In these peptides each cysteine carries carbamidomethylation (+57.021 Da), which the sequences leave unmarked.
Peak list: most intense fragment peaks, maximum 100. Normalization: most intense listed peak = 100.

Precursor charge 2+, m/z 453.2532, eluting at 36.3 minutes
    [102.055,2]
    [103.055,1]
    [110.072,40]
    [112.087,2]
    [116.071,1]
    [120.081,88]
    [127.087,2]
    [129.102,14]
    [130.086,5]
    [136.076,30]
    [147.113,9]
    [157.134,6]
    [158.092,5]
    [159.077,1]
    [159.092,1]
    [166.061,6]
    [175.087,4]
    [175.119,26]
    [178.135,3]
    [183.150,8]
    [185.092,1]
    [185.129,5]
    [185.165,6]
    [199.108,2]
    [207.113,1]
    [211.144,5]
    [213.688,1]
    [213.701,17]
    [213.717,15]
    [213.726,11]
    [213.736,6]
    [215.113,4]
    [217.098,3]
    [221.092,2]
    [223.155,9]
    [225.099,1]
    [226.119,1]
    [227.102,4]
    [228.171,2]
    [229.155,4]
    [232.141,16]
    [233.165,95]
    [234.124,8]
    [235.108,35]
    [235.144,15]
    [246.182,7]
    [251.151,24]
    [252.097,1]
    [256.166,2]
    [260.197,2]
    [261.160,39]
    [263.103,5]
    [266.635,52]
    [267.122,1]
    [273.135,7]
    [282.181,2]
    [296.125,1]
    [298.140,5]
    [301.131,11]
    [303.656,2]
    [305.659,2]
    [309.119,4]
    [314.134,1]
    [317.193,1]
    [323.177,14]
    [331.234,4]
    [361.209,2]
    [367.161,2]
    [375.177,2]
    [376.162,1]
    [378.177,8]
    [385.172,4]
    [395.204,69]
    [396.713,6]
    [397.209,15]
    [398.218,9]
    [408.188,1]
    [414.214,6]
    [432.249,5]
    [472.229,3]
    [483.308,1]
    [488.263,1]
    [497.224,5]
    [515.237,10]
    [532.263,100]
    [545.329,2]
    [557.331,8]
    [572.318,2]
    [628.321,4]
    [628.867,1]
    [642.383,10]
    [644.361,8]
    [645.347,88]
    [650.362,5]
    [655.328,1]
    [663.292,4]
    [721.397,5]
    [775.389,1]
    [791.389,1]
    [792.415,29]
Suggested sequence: LFLHYGR - 0.99
Modifications: none | Chemical formula: C44H64N12O9 | Error: -0.1 ppm | Cleavages seen: 6 of 6 | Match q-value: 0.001 | Taxon: Homo sapiens | Measured neutral mass: 904.492 Da | Residues whose order the peaks leave open: none
Ion assignments: 175.119 is y1; 232.141 is y2; 395.204 is y3; 532.263 is y4; 266.635 is y4^2; 645.347 is y5; 323.177 is y5^2; 792.415 is y6; 396.713 is y6^2; 261.160 is b2; 158.092 is y1-NH3; 215.113 is y2-NH3; 378.177 is y3-NH3; 515.237 is y4-NH3; 628.321 is y5-NH3; 775.389 is y6-NH3; 233.165 is a2; 221.092 is internal YG; 223.155 is internal LH-CO; 251.151 is internal LH; 273.135 is internal HY-CO; 301.131 is internal HY; 398.218 is internal FLH; 414.214 is internal LHY; 110.072 is H immonium; 112.087 is R-NH3 immonium; 120.081 is F immonium; 136.076 is Y immonium
Likely also present: YVPLADVK, charge 2, m/z 452.76; its peaks: 147.113 is y1; 246.182 is y2; 361.209 is y3; 432.249 is y4; 545.329 is y5; 642.383 is y6

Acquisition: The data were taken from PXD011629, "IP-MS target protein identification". Sample conditions: material: SDS-PAGE gel band of immunoprecipitate; treatment: immunoprecipitation with monoclonal antibody; extract: antibody pull-down, in-gel digest. The enzyme used for digestion was trypsin. Spectra were acquired by HCD fragmentation.